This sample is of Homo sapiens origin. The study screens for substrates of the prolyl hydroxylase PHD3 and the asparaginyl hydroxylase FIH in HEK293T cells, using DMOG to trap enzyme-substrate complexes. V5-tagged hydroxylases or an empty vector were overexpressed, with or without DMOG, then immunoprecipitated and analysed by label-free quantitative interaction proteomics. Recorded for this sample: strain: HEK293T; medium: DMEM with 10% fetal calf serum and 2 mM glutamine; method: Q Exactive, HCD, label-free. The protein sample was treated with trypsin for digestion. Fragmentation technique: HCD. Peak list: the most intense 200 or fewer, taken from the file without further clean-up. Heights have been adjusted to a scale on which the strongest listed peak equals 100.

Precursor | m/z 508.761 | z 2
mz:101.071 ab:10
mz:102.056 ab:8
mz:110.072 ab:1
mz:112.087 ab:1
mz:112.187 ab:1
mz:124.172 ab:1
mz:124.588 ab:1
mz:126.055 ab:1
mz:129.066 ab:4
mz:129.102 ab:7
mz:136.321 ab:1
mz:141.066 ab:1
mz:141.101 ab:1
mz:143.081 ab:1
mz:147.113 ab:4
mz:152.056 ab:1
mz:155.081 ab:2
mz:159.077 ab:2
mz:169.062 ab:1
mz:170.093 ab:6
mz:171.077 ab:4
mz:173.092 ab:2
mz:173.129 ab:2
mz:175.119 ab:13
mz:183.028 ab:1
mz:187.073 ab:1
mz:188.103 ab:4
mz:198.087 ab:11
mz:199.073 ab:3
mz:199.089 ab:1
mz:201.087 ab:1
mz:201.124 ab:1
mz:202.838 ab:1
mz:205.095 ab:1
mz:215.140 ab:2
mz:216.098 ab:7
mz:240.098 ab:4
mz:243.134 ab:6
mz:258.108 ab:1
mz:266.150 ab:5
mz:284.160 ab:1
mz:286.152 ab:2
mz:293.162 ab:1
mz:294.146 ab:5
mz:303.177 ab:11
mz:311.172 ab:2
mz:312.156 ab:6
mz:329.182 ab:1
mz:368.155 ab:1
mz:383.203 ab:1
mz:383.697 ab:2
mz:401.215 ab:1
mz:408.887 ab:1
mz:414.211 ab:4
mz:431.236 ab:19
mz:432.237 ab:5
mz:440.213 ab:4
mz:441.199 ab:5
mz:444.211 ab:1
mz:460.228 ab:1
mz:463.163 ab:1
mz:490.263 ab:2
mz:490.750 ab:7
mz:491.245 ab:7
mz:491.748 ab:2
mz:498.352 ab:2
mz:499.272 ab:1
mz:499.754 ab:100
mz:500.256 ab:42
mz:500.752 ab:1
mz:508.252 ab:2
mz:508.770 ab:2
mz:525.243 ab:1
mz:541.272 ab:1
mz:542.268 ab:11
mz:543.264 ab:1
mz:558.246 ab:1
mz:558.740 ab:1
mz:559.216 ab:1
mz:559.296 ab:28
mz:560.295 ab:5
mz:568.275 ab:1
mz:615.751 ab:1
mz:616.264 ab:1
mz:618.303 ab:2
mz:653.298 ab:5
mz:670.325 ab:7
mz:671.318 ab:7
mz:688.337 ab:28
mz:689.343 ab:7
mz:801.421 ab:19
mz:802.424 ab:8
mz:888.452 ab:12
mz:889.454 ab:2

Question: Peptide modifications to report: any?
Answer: No, none.

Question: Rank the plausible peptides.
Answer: QSLEQQQR
Chance of being right: 99%

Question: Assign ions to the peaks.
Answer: a1 at 101.071, immonium E at 102.056, immonium R-17 at 112.087, int. SL-28 at 173.129, y1 at 175.119, a2 at 188.103, b2-18 at 198.087, b2-17 at 199.073, b2-18 isotope at 199.089, int. SL at 201.124, int. LE-28 at 215.140, b2 at 216.098, int. EQ-18 at 240.098, int. LE at 243.134, int. EQ at 258.108, y2-17 at 286.152, y2 at 303.177, b3-18 at 311.172, b3-17 at 312.156, b3 at 329.182, y6^2+ at 401.215, y3-17 at 414.211, y3 at 431.236, y3 isotope at 432.237, b4-18 at 440.213, b4-17 at 441.199, prec-18^2+ at 499.754, prec-18^2+ isotope at 500.256, y4-17 at 542.268, y4 at 559.296, y4 isotope at 560.295, b5-18 at 568.275, y5-18 at 670.325, y5 at 688.337, y5 isotope at 689.343, y6 at 801.421, y6 isotope at 802.424, y7 at 888.452, y7 isotope at 889.454